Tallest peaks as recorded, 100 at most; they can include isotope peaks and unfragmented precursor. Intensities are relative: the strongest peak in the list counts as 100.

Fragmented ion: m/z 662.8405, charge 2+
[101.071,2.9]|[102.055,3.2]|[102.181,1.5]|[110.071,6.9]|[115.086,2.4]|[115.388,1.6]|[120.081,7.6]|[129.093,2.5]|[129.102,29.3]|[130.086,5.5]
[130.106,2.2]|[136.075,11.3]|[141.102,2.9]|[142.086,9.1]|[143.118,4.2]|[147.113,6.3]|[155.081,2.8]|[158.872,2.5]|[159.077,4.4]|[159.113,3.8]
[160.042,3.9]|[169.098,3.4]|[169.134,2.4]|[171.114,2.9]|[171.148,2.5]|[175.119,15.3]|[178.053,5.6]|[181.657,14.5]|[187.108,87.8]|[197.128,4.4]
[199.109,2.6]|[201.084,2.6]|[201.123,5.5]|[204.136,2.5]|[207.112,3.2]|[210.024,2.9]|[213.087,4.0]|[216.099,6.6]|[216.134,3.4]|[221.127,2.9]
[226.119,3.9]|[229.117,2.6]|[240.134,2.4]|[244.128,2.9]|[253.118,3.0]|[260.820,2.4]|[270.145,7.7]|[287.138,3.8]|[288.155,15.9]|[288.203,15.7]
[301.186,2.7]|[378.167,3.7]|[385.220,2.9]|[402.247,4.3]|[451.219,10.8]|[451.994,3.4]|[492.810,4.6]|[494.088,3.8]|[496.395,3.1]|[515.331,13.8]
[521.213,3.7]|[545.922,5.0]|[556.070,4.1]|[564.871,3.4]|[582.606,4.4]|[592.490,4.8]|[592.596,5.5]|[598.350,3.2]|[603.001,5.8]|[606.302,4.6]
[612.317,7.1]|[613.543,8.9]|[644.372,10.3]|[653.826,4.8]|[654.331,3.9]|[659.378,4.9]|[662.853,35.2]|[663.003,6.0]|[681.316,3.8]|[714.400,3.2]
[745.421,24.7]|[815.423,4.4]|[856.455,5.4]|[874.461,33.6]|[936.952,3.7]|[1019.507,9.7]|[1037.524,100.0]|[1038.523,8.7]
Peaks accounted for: y1 +R (175.119); y2 +L (288.203); y3 +N (402.247); y4 +L (515.331); y5 +E (644.372); y6 +T (745.421); y7 +E (874.461); y8 +Y (1037.524); y9 2+ +K[Carboxymethyl] (612.317); b2 +TK[Carboxymethyl] (288.155); b3 +Y (451.219); y3-NH3 (385.220); y7-H2O (856.455); y8-H2O (1019.507); b2-H2O (270.145); imm. E (102.055); imm. Y (136.075); y8 iso1 (1038.523)
Possible peptides:
  TK[Carboxymethyl]YETELNLR (75%)

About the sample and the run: Species of origin: Mus musculus. Protein cleavage by trypsin. Mass spectrometer: Orbitrap Eclipse. Fragmentation method: HCD.